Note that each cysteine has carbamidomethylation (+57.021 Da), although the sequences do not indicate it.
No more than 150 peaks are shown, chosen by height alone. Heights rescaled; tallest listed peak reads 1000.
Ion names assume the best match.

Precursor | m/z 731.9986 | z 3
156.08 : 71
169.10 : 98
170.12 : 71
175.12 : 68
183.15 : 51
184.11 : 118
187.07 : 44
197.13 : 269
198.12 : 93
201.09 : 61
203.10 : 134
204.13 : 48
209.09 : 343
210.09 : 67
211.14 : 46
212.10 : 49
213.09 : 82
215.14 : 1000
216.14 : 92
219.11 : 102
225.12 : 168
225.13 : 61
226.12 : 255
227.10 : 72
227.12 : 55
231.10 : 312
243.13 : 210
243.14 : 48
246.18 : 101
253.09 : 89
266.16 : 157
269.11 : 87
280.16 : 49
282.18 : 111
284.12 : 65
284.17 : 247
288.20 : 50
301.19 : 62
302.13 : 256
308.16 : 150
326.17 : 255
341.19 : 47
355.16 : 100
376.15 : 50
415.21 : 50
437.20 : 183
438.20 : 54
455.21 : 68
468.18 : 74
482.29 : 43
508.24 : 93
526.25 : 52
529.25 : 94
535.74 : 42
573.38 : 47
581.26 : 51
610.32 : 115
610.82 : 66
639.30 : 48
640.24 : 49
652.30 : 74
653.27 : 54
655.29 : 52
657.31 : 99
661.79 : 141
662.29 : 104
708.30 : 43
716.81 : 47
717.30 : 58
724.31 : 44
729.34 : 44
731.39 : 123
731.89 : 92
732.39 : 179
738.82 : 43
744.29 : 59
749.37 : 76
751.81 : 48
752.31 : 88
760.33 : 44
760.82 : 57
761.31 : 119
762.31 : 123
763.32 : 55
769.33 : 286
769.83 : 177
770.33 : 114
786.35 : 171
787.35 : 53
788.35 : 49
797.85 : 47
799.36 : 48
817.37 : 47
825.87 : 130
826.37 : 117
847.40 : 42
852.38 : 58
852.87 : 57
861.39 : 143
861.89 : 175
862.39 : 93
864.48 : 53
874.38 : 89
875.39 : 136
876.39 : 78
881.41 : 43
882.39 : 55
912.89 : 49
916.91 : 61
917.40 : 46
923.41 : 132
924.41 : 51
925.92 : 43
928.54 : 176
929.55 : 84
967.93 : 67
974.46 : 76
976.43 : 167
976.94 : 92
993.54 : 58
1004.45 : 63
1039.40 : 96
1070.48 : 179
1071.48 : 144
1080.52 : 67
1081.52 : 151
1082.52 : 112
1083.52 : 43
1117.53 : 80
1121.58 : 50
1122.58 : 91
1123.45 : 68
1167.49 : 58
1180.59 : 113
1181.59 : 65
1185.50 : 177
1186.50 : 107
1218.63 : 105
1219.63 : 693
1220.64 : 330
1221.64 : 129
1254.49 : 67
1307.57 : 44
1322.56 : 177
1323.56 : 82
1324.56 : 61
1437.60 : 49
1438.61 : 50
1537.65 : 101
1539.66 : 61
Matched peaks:
284.17  y2+ +HK
415.21  y3+ +M
529.25  y4+ +N
657.31  y5+ +Q
786.35  y6+ +E
923.41  y7+ +H
1070.48  y8+ +F
535.74  y8++
1185.50  y9+ +D
1322.56  y10+ +H
661.79  y10++
1537.65  y12+ +SQ
769.33  y12++
825.87  y13++ +L
861.39  y14++ +A
925.92  y15++ +E
976.43  y16++ +T
243.13  b2+ +EL
266.16  y2-H2O+
1167.49  y9-H2O+
653.27  y10-NH3++
716.81  y11-H2O++
717.30  y11-NH3++
760.82  y12-NH3++
852.38  y14-H2O++
916.91  y15-H2O++
967.93  y16-NH3++
225.12  b2-H2O+
326.17  b3-H2O+
455.21  b4-H2O+
526.25  b5-H2O+
215.14  a2+
284.12  internal-TEA-H2O
302.13  internal-TEA
468.18  internal-SQHD
216.14  a2+ 13C
662.29  y10++ 13C
769.83  y12++ 13C
770.33  y12++ 13C2
787.35  y6+ 13C
826.37  y13++ 13C
861.89  y14++ 13C
862.39  y14++ 13C2
917.40  y15-H2O++ 13C
924.41  y7+ 13C
976.94  y16++ 13C
1071.48  y8+ 13C
1186.50  y9+ 13C
1323.56  y10+ 13C
1324.56  y10+ 13C2
Assignment: ELTEALSQHDFHEQNMHK
Est. probability: 99%
PTMs: none; Monoisotopic mass: 2192.9909 Da; Precursor mass error: -7.7 ppm; Explained intensity: 42%; Backbone bonds with an ion: 14 of 17; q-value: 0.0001; Source protein: 2,3-bisphosphoglycerate-independent phosphoglycerate mutase (gpmI, A5FJ26); Species: Flavobacterium johnsoniae; Measured neutral mass: 2192.974 Da; Order not shown by the fragments: E1-L2, S7-Q8, H17-K18

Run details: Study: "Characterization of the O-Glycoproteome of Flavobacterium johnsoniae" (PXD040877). Species of origin: Flavobacterium johnsoniae UW101. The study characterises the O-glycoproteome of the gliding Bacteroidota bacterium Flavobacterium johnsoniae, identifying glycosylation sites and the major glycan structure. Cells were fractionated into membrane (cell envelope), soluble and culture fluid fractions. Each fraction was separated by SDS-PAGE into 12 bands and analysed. The enzyme used for digestion was trypsin. Data were collected on Orbitrap Fusion Lumos.